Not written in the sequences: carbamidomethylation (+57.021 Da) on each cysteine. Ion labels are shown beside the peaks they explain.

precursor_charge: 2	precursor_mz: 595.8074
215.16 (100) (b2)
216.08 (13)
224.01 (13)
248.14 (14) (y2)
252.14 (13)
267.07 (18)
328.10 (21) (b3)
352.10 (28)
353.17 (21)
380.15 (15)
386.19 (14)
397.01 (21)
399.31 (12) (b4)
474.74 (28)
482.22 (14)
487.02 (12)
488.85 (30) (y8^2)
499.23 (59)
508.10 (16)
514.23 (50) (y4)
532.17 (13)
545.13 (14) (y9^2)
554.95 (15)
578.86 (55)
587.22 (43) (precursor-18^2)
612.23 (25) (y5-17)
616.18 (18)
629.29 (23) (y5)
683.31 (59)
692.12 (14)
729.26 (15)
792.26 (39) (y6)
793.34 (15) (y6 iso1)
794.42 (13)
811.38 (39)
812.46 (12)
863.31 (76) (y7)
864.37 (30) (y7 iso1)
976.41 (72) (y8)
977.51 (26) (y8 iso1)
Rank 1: TLIAYDHETK (99%)
Calculated monoisotopic mass: 1189.5979 Da; Mass error: +2.0 ppm; Matched intensity: 52%; Cleavages seen: 7 of 9; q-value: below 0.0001; Protein: Anthranilate synthase component 1 (trpE, P03963); Protein positions: 155-164; Organism: Bacillus subtilis

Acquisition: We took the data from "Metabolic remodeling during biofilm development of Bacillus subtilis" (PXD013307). Source species: Bacillus subtilis subsp. subtilis NCIB 3610 = ATCC 6051 = DSM 10. Sample details: strain: NCIB 3610; material: pellicle biofilm cells; time: 32 h. Digestion protease: trypsin. The fragments were produced by HCD. Fragment tolerance: 0.5 m/z.